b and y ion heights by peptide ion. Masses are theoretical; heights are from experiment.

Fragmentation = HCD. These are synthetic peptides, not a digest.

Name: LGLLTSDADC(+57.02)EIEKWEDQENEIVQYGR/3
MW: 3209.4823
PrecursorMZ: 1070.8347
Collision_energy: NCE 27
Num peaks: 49
171.113 9 b2
175.119 4 y1
232.140 17 y2
284.197 96 b3
395.204 19 y3
397.281 17 b4
498.329 11 b5
523.262 33 y4
585.361 4 b6
618.304 3 y10 2+
622.331 33 y5
700.388 6 b7
735.415 16 y6
771.425 2 b8
833.379 2 y13 2+
864.457 11 y7
866.417 2 b15 2+
886.452 6 b9
897.426 16 y14 2+
930.938 4 b16 2+
961.948 12 y15 2+
978.500 25 y8
988.451 5 b17 2+
1018.490 8 y16 2+
1052.481 3 b18 2+
1083.011 5 y17 2+
1107.543 11 y9
1117.002 3 b19 2+
1163.026 22 y18 2+
1174.023 2 b20 2+
1175.525 4 b11
1220.540 22 y19 2+
1235.601 19 y10
1238.545 6 b21 2+
1256.058 25 y20 2+
1288.609 6 b12
1313.572 30 y21 2+
1350.628 16 y11
1357.088 74 y22 2+
1407.612 100 y23 2+
1417.651 4 b13
1464.154 26 y24 2+
1479.671 12 y12
1520.696 3 y25 2+
1545.746 2 b14
1549.206 4 y26 2+
1665.750 9 y13
1793.845 2 y14
1922.888 3 y15

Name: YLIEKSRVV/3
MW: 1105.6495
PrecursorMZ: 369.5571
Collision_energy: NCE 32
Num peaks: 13
118.086 6 y1
217.155 3 y2
277.155 6 b2
294.695 6 y5 2+
359.216 5 y6 2+
373.256 4 y3
415.758 13 y7 2+
460.288 47 y4
472.300 8 y8 2+
519.281 1 b4
588.383 65 y5
717.425 100 y6
830.509 13 y7

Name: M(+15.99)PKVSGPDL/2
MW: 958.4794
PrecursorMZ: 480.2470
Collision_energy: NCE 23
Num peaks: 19
132.102 25 y1
245.095 2 b2
247.129 2 y2
308.660 1 b6 2+
344.182 13 y3
357.186 14 b7 2+
373.190 2 b3
401.203 9 y4
406.729 1 y8 2+
414.700 100 b8 2+
472.259 10 b4
488.235 7 y5
559.291 8 b5
587.304 3 y6
616.312 26 b6
713.365 1 b7
715.398 6 y7
812.451 15 y8
828.392 57 b8

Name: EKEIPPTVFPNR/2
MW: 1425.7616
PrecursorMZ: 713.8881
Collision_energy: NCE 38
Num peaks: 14
175.119 5 y1
258.145 15 b2
386.215 8 y3
387.187 29 b3
415.730 6 y7 2+
464.256 16 y8 2+
500.271 6 b4
533.283 8 y4
632.352 5 y5
733.399 6 y6
830.452 19 y7
927.505 100 y8
1040.589 8 y9
1169.631 9 y10

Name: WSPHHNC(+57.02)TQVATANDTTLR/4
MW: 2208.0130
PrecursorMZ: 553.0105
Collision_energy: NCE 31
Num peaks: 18
175.119 27 y1
274.119 14 b2
288.203 19 y2
383.495 4 b9 3+
389.251 44 y3
490.298 69 y4
510.709 14 b8 2+
574.738 100 b9 2+
605.325 62 y5
624.272 52 b10 2+
659.791 30 b11 2+
710.315 10 b12 2+
719.368 75 y6
790.405 25 y7
860.368 5 b15 2+
891.453 28 y8
962.490 9 y9
1148.469 5 b9

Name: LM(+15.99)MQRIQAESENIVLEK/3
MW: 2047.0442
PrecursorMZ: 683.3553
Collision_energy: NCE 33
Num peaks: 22
147.113 29 y1
261.127 28 b2
276.155 27 y2
338.667 6 b5 2+
389.239 37 y3
395.209 3 b6 2+
459.238 5 b7 2+
488.308 28 y4
601.392 10 y5
676.327 10 b5
715.435 15 y6
724.337 15 b12 2+
764.920 4 y13 2+
789.411 12 b6
828.949 14 y14 2+
844.477 15 y7
894.470 100 y15 2+
917.470 4 b7
931.509 28 y8
967.987 25 y16 2+
1060.552 13 y9
1131.589 15 y10

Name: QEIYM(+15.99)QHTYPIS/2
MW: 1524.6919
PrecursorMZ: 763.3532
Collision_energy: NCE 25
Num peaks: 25
106.050 2 y1
219.134 2 y2
258.108 25 b2
316.187 100 y3
371.193 16 b3
479.250 10 y4
524.232 2 b8 2+
534.256 3 b4
578.261 3 y9 2+
580.298 1 y5
605.763 15 b9 2+
634.803 1 y10 2+
654.290 13 b10 2+
681.291 2 b5
710.832 25 b11 2+
717.357 6 y6
809.350 1 b6
845.415 5 y7
946.409 3 b7
992.451 12 y8
1047.456 5 b8
1155.514 24 y9
1210.520 35 b9
1268.598 17 y10
1397.641 2 y11